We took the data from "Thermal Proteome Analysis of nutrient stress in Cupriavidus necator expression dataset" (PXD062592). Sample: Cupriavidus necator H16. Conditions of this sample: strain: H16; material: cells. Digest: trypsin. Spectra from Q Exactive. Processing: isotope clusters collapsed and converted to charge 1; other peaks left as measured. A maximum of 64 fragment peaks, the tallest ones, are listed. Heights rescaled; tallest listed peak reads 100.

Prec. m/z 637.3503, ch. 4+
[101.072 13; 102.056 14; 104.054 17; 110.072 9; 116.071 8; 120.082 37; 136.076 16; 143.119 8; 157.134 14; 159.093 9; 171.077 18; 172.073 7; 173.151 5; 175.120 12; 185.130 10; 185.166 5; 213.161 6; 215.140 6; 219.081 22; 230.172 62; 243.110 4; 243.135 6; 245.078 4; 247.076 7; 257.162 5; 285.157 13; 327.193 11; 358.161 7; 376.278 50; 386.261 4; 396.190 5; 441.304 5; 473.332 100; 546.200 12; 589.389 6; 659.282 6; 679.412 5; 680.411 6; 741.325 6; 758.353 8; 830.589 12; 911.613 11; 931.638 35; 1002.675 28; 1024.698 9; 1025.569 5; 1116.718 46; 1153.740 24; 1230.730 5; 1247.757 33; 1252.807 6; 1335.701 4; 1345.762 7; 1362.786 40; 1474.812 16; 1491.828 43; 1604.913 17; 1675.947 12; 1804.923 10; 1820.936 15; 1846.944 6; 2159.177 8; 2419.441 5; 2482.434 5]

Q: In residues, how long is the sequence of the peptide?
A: 19 residues in total.

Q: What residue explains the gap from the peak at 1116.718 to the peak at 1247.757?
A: Gap 131.039: methionine (M), residue mass 131.040.

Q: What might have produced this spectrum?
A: DMQNGIVLAIEDMNATK[+229.1629]PK[+229.1629]
Probability: 0.99

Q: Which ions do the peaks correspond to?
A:
376.278  y1 +K[+229.1629]
473.332  y2 +P
830.589  y3 +K[+229.1629]
931.638  y4 +T
1002.675  y5 +A
1116.718  y6 +N
1247.757  y7 +M
1362.786  y8 +D
1491.828  y9 +E
1604.913  y10 +I
1675.947  y11 +A
247.076  b2 +DM
546.200  b5 +QNG
659.282  b6 +I
758.353  b7 +V
1230.730  y7-17
1345.762  y8-17
1474.812  y9-17
741.325  b7-17
219.081  a2
157.134  internal-LA-28
172.073  internal-NG
185.130  internal-LA
185.166  internal-IV-28
213.161  internal-IV
215.140  internal-IE-28
243.110  internal-QN
243.135  internal-IE
245.078  internal-ED
285.157  internal-NGI
358.161  internal-IED
101.072  immonium Q
102.056  immonium E
104.054  immonium M
230.172  whole tag

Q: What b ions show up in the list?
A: b2, b5, b6 and b7.